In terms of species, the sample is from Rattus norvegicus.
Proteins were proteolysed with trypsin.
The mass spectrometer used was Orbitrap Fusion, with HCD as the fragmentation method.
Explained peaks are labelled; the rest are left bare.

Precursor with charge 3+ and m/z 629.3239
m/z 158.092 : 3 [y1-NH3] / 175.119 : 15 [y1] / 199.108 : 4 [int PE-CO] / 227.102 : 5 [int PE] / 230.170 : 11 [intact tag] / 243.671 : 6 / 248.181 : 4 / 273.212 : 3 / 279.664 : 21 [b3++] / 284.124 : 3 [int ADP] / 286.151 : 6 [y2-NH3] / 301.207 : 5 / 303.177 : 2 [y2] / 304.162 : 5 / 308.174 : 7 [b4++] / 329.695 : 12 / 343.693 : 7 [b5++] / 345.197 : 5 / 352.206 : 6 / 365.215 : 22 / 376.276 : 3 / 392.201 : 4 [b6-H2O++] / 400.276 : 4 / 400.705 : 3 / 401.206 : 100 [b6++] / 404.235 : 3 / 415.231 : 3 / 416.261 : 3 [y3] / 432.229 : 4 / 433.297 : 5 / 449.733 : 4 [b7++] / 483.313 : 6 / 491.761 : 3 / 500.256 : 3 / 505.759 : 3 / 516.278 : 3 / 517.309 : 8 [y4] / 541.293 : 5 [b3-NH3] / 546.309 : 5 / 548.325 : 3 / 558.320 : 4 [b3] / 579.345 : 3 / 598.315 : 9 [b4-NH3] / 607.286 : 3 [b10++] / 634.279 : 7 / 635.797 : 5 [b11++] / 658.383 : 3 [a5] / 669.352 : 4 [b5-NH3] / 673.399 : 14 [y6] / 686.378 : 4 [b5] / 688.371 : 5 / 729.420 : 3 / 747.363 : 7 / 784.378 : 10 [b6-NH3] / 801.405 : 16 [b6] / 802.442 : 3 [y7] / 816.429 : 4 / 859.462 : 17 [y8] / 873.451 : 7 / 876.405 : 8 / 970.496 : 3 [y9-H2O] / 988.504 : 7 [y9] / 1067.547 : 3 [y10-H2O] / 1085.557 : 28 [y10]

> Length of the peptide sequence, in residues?
Number of residues: 16.

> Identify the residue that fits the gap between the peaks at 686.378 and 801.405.
The peaks are 115.027 apart, matching aspartate (D) with residue mass 115.027.

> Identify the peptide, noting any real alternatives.
(tmt)-RGDGADPEGEGVTLQR (confident, 99%)

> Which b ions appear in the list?
b3, b4, b5, b6, b7, b10 and b11.